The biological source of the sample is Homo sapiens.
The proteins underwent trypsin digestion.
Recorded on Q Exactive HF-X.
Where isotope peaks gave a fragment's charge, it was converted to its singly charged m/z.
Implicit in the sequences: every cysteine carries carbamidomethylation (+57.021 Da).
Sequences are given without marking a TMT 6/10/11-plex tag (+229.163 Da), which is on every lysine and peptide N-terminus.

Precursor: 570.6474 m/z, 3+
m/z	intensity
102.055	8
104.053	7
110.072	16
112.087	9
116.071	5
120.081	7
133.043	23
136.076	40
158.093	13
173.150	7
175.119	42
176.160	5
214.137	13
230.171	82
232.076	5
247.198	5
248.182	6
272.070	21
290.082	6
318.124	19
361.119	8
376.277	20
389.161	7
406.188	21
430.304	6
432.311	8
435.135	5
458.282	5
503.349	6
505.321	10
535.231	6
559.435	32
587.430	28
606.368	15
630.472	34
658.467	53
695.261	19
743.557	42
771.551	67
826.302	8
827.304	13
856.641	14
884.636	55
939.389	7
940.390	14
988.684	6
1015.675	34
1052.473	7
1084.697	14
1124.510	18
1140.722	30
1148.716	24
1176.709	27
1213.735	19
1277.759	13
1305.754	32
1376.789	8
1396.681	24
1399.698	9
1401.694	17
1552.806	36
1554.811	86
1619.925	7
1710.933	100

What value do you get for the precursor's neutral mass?
Result 1708.920 Da; calc: (m/z − 1.00728) × 3.

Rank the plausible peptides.
KALLMCEACR (99%)

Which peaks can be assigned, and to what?
102.06,imm(E)
104.05,imm(M)
112.09,imm(R-NH3)
133.04,imm(C(cam))
158.09,y1-NH3
175.12,y1
230.17,intact tag
318.12,y2-NH3
361.12,internal CEA
389.16,y3-NH3
406.19,y3
535.23,y4
559.44,a1
587.43,b1
630.47,a2
658.47,b2
695.26,y5
743.56,a3
771.55,b3
826.30,y6
856.64,a4
884.64,b4
939.39,y7
1015.68,b5
1052.47,y8

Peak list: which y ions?
y1, y3, y4, y5, y6, y7 and y8.

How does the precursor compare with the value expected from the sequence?
The theoretical m/z is 570.6470, which gives an error of +0.7 ppm.

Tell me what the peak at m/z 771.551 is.
m/z 771.551 is labelled b3, which refers to the first 3 residues (KAL), charge 1+.

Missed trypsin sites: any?
The chain stayed uncut after K1, which makes 1.